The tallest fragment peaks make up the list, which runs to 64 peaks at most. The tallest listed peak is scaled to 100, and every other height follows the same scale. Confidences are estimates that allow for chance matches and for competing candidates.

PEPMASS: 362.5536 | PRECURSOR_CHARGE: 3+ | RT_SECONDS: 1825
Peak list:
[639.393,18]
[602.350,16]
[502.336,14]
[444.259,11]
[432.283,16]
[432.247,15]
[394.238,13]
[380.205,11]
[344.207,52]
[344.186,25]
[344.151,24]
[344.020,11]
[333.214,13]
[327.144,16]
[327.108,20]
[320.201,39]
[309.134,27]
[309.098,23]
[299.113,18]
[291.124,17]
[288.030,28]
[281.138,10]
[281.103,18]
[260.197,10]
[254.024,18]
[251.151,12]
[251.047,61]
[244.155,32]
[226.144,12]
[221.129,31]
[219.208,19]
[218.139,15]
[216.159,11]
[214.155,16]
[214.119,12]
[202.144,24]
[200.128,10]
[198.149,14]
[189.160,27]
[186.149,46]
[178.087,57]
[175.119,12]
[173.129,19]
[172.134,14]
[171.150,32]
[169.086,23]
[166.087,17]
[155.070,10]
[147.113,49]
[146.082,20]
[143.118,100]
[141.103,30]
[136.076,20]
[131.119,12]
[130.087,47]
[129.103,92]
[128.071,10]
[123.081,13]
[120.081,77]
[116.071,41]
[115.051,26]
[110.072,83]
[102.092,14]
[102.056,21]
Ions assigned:
imm(H): 110.072
imm(F): 120.081
y1-H2O+: 129.103
y1-NH3+: 130.087
y1+: 147.113
a2+: 171.150
y2+: 260.197
y4++: 320.201
y6++: 444.259
y3+: 502.336
y4+: 639.393
Match: VVTFHK[GG]LK - almost certain
Mods: a diglycine remnant of ubiquitin on K6 | Elemental formula: C51H84N14O12 | Theoretical neutral mass: 1084.6393 Da | Precursor error: -0.3 ppm | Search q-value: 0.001 | Taxon: Homo sapiens

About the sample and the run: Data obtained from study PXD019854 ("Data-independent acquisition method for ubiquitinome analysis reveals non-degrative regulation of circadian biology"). Organism(s): Homo sapiens. Experimental condition: strain: U2OS; material: cells; treatment: MG132 (proteasome inhibitor); dose: 10 µM; time: 4 h; medium: DMEM with 10% fetal bovine serum; extract: diGly (K-ε-GG) antibody enrichment; fraction: pool P1. Proteolysis was carried out with trypsin. These are HCD spectra acquired on Q Exactive.